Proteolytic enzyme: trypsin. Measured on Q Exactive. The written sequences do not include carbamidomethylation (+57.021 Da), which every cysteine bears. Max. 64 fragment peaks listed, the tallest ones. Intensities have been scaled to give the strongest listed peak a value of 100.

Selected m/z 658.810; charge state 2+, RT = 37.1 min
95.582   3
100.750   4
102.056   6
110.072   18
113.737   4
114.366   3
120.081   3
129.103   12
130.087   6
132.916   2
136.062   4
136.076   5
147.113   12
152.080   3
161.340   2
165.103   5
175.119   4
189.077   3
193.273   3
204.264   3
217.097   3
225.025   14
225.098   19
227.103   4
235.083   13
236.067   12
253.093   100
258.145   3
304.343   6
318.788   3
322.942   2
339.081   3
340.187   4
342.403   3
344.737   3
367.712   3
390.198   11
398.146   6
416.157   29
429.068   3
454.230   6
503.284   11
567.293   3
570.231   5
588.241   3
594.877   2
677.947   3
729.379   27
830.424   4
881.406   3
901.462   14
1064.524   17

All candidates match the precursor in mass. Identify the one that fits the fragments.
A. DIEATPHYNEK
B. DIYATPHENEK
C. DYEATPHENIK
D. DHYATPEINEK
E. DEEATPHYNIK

DHYATPEINEK, labeled D. Matched b and y ions stand at 2 for A, 2 for B, 2 for C, 10 for D and 1 for E.

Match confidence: 0.99
Fragment ions: b2 = 253.093; b3 = 416.157; y6 = 729.379; a2 = 225.098; Imm-H = 110.072; y9 = 1064.524; y8 = 901.462; b2-H2O = 235.083; y1-H2O = 129.103; y1 = 147.113; y3 = 390.198; y4 = 503.284; Imm-E = 102.056; y1-NH3 = 130.087; PEIN internal = 454.230; b3-H2O = 398.146; b5-H2O = 570.231; Imm-Y = 136.076; PEI internal = 340.187; PE internal = 227.103; y7 = 830.424; y2-H2O = 258.145; b5 = 588.241